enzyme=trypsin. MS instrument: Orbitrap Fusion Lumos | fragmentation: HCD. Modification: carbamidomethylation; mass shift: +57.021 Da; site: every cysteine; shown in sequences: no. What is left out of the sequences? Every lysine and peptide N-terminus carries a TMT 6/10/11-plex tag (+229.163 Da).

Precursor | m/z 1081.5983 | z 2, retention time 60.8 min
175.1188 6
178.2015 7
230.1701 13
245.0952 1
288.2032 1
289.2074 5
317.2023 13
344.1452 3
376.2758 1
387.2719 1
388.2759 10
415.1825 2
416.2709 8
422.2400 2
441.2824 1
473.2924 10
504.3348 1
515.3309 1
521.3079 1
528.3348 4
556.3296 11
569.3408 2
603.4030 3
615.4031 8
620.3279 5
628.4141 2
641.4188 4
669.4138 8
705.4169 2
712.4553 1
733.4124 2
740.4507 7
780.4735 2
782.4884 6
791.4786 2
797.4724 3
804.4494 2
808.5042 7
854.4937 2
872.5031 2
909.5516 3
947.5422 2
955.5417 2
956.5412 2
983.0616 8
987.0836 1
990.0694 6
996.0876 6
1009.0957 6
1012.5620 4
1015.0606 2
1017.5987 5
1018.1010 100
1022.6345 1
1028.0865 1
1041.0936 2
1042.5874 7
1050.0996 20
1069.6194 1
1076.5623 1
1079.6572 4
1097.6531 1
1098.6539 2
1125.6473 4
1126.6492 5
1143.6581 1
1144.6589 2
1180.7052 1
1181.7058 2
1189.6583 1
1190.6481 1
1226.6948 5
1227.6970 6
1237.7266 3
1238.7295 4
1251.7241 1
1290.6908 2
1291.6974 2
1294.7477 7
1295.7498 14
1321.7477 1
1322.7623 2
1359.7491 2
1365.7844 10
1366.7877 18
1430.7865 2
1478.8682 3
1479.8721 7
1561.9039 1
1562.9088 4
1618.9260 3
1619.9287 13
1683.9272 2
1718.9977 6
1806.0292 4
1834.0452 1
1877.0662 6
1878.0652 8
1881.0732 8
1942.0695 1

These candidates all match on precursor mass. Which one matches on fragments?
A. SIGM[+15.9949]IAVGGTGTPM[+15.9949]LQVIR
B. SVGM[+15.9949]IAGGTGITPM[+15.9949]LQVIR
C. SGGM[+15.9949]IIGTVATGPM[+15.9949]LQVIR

Candidate B. Matched b and y fragment ions: 9 for A, 15 for B and 9 for C.

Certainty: 99%
Identified fragments:
| m/z | ion |
|---|---|
| 317.2023 | b1 |
| 230.1701 | tag ion |
| 556.3296 | b4-CH4SO |
| 388.2759 | a2 |
| 1365.7844 | y14-CH4SO |
| 473.2924 | b3 |
| 416.2709 | b2 |
| 669.4138 | b5-CH4SO |
| 1294.7477 | y13-CH4SO |
| 740.4507 | b6-CH4SO |
| 808.5042 | y7-CH4SO |
| 175.1188 | y1 |
| 1227.6970 | y11-H2O 13C |
| 620.3279 | b4 |
| 289.2074 | a1 |
| 1226.6948 | y11-H2O |
| 1126.6492 | y10-H2O 13C |
| 1079.6572 | y10-CH4SO |
| 1125.6473 | y10-H2O |
| 1238.7295 | y12-CH4SO 13C |
| 1012.5620 | b10-CH4SO |
| 909.5516 | y8-CH4SO |
| 1237.7266 | y12-CH4SO |
| 797.4724 | b7-CH4SO |
| 1478.8682 | y15-CH4SO |
| 1291.6974 | b12 13C |
| 956.5412 | y8-H2O 13C |
| 872.5031 | y7 |
| 854.4937 | b8-CH4SO |
| 733.4124 | b5 |
| 955.5417 | y8-H2O |
| 804.4494 | b6 |
| 628.4141 | y5 |
| 705.4169 | a5 |
| 1144.6589 | y10 13C |
| 1290.6908 | b12 |
| 288.2032 | y2 |
| 1143.6581 | y10 |
| 1180.7052 | y11-CH4SO |
| 387.2719 | y3 |
| 515.3309 | y4 |
| 1022.6345 | y9-CH4SO |
| 1076.5623 | b10 |